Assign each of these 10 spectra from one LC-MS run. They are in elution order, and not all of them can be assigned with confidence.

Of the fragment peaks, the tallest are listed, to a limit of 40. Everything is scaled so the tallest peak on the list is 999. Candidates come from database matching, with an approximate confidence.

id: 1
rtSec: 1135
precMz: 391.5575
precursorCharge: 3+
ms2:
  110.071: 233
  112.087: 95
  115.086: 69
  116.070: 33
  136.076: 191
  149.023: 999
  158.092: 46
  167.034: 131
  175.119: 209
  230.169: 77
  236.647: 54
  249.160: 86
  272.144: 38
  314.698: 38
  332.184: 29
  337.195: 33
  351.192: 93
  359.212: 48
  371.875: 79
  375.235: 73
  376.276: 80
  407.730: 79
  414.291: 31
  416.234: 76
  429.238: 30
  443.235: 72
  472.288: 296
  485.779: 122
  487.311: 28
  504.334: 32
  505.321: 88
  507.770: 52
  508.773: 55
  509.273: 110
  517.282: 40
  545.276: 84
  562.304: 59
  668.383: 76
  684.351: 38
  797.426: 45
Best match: [TMT6plex]-EGERPSLR, probability 0.99
Identified fragments: 472.288 = y4; 175.119 = y1; 112.087 = imm. R-NH3; 351.192 = b4^2; 545.276 = b3; 407.730 = y7^2; 230.169 = tag ion; 416.234 = b2; 375.235 = y3; 443.235 = b6^2; 236.647 = y4^2; 359.212 = b1; 158.092 = y1-NH3; 797.426 = y7-NH3; 517.282 = a3; 314.698 = y5^2; 684.351 = b4-NH3

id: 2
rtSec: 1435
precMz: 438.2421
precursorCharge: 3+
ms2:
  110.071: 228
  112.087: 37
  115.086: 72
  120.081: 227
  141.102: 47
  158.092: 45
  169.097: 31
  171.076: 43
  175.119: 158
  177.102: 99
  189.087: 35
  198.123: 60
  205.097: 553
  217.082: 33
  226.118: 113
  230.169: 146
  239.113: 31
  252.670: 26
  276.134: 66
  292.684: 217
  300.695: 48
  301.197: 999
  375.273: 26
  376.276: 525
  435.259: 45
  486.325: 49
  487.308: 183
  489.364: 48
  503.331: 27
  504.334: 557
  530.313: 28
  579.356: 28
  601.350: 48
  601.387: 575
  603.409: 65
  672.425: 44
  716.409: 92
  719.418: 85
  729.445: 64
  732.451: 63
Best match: [TMT6plex]-SGIPYLDYR, probability 0.50
Identified fragments: 487.308 = b3; 175.119 = y1; 230.169 = tag ion; 158.092 = y1-NH3; 112.087 = imm. R-NH3

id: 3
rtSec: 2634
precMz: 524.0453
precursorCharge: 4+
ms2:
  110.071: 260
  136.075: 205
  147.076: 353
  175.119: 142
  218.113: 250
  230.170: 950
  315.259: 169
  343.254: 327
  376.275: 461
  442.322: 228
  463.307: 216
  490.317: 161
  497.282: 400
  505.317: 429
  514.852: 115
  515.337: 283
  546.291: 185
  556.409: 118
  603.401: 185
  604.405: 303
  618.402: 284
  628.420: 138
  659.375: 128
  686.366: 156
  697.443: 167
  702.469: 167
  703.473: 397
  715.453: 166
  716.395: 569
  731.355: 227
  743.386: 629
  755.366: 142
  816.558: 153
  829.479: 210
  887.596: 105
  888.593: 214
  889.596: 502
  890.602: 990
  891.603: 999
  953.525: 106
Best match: [TMT6plex]-EGWEYLK[TMT6plex]EHSK[TMT6plex], probability 0.90
Identified fragments: 230.170 = tag ion; 376.275 = y1; 110.071 = imm. H; 731.355 = b4; 463.307 = y2; 136.075 = imm. Y
Probable co-eluting peptide: [TMT6plex]-VSVISVEEPPQR, charge 3, m/z 523.63; its peaks: 175.119 = y1; 497.282 = y4; 515.337 = b3; 628.420 = b4; 715.453 = b5; 755.366 = y6

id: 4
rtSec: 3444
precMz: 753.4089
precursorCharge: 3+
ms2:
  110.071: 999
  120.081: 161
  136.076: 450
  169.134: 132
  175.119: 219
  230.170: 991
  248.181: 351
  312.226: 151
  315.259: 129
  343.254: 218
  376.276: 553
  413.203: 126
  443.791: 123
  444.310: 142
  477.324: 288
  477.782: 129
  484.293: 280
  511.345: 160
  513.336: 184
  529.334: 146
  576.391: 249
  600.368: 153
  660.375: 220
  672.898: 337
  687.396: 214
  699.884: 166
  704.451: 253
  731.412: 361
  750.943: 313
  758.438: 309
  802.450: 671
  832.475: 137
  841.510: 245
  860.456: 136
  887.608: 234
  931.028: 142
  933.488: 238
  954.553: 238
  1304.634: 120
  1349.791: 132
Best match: [TMT6plex]-ILSSDDYGK[TMT6plex]DLTSVMR, probability 0.60
Identified fragments: 230.170 = tag ion; 136.076 = imm. Y; 175.119 = y1; 343.254 = b1; 699.884 = y10^2; 860.456 = b6; 315.259 = a1
Probable co-eluting peptide: [TMT6plex]-LWMAAMQQDPVASSHK[TMT6plex], charge 3, m/z 753.40; its peaks: 376.276 = y1; 513.336 = y2; 529.334 = b2; 600.368 = y3; 660.375 = b3; 687.396 = y4; 731.412 = b4; 758.438 = y5; 802.450 = b5; 933.488 = b6; 954.553 = y7; 1304.634 = b9

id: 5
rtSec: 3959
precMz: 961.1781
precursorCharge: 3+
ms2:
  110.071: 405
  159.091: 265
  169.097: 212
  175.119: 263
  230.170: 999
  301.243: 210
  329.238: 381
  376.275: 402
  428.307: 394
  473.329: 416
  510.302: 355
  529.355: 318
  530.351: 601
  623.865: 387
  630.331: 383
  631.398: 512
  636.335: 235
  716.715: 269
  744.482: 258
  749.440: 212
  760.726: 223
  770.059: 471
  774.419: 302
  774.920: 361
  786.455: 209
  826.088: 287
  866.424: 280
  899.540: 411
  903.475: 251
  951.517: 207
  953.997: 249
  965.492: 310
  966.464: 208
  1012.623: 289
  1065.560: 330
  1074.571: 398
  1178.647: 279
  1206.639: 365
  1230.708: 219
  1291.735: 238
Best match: [TMT6plex]-K[TMT6plex]ETAMINWDQPAEAIHNWIR, probability 0.90
Identified fragments: 230.170 = tag ion; 110.071 = imm. H; 623.865 = b7^2; 1206.639 = y10; 774.920 = b9^2 13C; 510.302 = b5^2; 774.419 = b9^2; 866.424 = y14-H2O^2; 159.091 = imm. W; 175.119 = y1

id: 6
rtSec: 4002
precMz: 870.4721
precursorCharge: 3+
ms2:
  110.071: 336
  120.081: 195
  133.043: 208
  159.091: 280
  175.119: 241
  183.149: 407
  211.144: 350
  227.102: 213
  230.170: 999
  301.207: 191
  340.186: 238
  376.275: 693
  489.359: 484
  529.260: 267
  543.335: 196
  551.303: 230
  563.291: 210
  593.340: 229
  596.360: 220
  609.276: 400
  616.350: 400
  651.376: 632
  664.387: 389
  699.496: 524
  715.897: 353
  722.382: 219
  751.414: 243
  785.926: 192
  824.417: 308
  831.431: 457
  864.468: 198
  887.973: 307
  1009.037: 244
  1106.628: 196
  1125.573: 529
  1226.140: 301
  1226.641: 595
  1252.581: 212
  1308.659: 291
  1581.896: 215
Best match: [TMT6plex]-EAIK[TMT6plex]GAGTDEAC[Carbamidomethyl]LIEIFASR, probability 0.85
Identified fragments: 230.170 = tag ion; 651.376 = b9^2; 831.431 = b12^2; 715.897 = b10^2; 887.973 = b13^2; 1308.659 = y11; 1009.037 = b15^2; 751.414 = b11^2; 175.119 = y1; 593.340 = y5; 722.382 = y6; 133.043 = imm. C(cam); 864.468 = prec-H2O^3; 543.335 = b3; 120.081 = imm. F

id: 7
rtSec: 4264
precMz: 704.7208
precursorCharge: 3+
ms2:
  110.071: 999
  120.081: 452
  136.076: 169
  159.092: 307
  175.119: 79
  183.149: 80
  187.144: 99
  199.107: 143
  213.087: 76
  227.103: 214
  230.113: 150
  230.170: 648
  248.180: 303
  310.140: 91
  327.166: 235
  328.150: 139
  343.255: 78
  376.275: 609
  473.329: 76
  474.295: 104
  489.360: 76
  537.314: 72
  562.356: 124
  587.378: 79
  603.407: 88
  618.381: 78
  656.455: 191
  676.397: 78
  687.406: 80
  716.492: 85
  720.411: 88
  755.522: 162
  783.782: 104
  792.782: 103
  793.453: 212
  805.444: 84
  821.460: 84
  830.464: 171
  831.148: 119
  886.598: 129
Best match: [TMT6plex]-MAIVADHLGLSWTELAR, probability 0.60
Identified fragments: 110.071 = imm. H; 230.170 = tag ion; 159.092 = imm. W; 830.464 = b6; 175.119 = y1

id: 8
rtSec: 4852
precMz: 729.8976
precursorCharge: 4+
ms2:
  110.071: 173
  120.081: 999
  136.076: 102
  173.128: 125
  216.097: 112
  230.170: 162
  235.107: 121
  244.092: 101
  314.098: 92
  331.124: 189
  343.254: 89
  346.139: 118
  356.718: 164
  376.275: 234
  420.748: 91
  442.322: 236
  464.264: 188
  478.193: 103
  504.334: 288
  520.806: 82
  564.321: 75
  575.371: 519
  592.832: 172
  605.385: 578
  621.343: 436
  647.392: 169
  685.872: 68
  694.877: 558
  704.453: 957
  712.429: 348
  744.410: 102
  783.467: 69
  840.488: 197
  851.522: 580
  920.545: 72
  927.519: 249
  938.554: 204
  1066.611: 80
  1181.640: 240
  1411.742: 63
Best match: [TMT6plex]-LVYVFSQDFTVFGGSLSGAHAQK[TMT6plex], probability 0.99
Identified fragments: 120.081 = imm. F; 704.453 = b4; 851.522 = b5; 605.385 = b3; 694.877 = y12^2; 575.371 = y3; 621.343 = y11^2; 712.429 = y4; 504.334 = y2; 927.519 = y7; 1181.640 = b8; 442.322 = b2; 376.275 = y1; 938.554 = b6; 840.488 = y6; 331.124 = int. SQD; 464.264 = y7^2; 110.071 = imm. H; 592.832 = y10^2; 356.718 = y4^2; 230.170 = tag ion; 235.107 = int. FS; 216.097 = int. SQ; 478.193 = int. FSQD; 136.076 = imm. Y; 744.410 = y13^2; 244.092 = int. QD; 420.748 = y6^2; 343.254 = b1; 520.806 = y8^2; 1066.611 = b7; 564.321 = y9^2; 920.545 = b6-H2O; 783.467 = y5; 685.872 = y12-H2O^2; 1411.742 = b10-H2O

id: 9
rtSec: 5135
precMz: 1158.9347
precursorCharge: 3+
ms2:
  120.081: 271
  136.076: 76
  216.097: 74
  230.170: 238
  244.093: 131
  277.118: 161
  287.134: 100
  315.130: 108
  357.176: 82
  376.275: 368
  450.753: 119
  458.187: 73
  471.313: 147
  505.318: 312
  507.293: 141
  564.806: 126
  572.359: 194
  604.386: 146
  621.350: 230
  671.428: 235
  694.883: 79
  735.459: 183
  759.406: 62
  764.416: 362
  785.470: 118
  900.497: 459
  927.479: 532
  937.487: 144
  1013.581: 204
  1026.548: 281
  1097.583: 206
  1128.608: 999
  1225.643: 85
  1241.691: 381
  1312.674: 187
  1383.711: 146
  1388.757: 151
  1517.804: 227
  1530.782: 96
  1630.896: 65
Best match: [TMT6plex]-AGLTVNDIDIFEINEAFASQAVYC[Carbamidomethyl]VEK[TMT6plex], probability 0.99
Identified fragments: 1128.608 = b9; 927.479 = y5; 900.497 = b7; 1241.691 = b10; 376.275 = y1; 764.416 = y4; 505.318 = y2; 1026.548 = y6; 120.081 = imm. F; 230.170 = tag ion; 671.428 = b5; 1517.804 = b12; 1097.583 = y7; 1013.581 = b8; 572.359 = b4; 1312.674 = y9; 277.118 = int. FE; 1388.757 = b11; 471.313 = b3; 604.386 = y3; 1383.711 = y10; 244.093 = int. NE; 785.470 = b6; 315.130 = int. NEA; 287.134 = int. ASQ; 1530.782 = y11; 1225.643 = y8; 357.176 = int. EIN; 136.076 = imm. Y; 216.097 = int. SQ; 458.187 = int. NDID; 1630.896 = b13

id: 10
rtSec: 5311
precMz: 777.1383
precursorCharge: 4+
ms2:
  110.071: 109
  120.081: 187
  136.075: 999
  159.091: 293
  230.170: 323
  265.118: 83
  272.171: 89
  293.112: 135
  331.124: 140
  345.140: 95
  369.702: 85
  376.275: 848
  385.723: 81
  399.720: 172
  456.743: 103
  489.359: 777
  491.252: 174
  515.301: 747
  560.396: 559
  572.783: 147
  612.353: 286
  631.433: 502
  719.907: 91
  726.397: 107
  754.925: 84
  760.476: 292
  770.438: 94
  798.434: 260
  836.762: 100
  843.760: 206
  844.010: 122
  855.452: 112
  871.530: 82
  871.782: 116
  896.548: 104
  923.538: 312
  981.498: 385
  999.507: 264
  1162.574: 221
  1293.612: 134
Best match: [TMT6plex]-VADPWGGSYMMESLTNDVYEAALK[TMT6plex], probability 0.99
Identified fragments: 136.075 = imm. Y; 376.275 = y1; 489.359 = y2; 515.301 = b3; 560.396 = y3; 631.433 = y4; 981.498 = b8-H2O; 230.170 = tag ion; 923.538 = y6; 159.091 = imm. W; 760.476 = y5; 612.353 = b4; 999.507 = b8; 798.434 = b5; 1162.574 = b9; 331.124 = int. TND; 293.112 = int. YE; 1293.612 = b10; 855.452 = b6; 770.438 = a5; 265.118 = int. YE-CO

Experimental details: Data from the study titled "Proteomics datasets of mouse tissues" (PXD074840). Taxon: Mus musculus. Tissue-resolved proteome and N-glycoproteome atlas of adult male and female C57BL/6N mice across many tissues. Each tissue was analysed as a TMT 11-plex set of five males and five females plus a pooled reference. Conditions of this sample: strain: C57BL/6N; sex: male and female mixed in TMT set. The peptides result from digestion with trypsin. Peptides were fragmented with HCD and the spectra were recorded on Orbitrap Exploris 240.